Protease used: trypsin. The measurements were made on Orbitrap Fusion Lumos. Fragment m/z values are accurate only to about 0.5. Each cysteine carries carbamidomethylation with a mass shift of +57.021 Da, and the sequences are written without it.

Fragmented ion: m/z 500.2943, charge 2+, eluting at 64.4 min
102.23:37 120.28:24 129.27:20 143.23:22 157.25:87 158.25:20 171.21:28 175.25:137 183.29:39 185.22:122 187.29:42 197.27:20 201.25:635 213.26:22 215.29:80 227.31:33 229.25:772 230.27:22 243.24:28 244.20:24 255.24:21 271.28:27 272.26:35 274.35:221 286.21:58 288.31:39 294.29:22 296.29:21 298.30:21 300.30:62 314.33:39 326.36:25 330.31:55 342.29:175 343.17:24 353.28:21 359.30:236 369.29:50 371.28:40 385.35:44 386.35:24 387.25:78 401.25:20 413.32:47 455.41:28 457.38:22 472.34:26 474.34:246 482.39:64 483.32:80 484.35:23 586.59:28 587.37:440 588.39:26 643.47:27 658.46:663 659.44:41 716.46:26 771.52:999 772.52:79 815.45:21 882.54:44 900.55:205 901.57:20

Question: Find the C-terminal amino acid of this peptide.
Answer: That is arginine (R).

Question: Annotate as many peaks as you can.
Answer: y1 at 175.25; y2 at 288.31; y3 at 359.30; y4 at 474.34; y5 at 587.37; y5(2+) at 294.29; y6 at 658.46; y7 at 771.52; y8 at 900.55; b2 at 229.25; b3 at 342.29; b4 at 413.32; y1-18 at 157.25; y2-17 at 271.28; y4-17 at 457.38; y8-18 at 882.54; a2 at 201.25; a3 at 314.33; a4 at 385.35; y5+i at 588.39; y6+i at 659.44; y7+i at 772.52; y8+i at 901.57

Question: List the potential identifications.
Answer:
1. VELALDALR (99%)

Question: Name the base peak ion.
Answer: That peak, m/z 771.52, is y7: the last 7 residues (LALDALR), charge 1+.